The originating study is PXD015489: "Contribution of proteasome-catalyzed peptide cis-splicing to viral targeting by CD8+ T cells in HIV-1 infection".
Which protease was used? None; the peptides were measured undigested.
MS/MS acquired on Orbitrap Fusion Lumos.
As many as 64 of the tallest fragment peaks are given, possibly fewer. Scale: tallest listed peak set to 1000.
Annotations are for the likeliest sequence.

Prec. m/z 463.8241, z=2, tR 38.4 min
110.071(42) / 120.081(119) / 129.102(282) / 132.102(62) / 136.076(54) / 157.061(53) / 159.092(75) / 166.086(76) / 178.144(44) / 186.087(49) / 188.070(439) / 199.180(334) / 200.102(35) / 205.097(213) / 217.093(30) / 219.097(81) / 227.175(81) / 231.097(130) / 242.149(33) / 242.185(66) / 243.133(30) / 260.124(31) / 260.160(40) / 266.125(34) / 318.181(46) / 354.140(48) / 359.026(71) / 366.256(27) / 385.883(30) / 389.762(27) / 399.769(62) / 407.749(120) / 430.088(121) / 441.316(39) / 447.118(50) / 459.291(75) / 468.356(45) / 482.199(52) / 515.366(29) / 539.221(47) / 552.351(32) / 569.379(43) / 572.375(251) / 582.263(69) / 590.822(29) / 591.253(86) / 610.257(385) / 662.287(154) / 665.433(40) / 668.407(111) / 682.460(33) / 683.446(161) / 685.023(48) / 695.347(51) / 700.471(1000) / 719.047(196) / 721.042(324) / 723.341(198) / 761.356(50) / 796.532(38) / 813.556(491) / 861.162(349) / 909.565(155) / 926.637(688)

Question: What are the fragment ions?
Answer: 132.10 y1 +L | 260.16 y2 +Q | 459.29 y4 +KA | 572.38 y5 +L | 700.47 y6 +K | 813.56 y7 +L | 227.18 b2 +LL | 468.36 b4 +KL | 242.15 y2-18 | 243.13 y2-17 | 683.45 y6-17 | 796.53 y7-17 | 389.76 b7-17^2+ | 199.18 a2 | 926.64 parent | 441.32 internal-KLKA

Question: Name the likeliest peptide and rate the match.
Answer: LLKLKAQL (almost certain)

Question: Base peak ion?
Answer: The ion at m/z 700.471 is y6, corresponding to the last 6 residues (KLKAQL), charge 1+.

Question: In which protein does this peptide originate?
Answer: Histidine--tRNA ligase, cytoplasmic (HARS1, P12081), residues 38 to 45.

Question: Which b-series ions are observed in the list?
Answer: b2 and b4.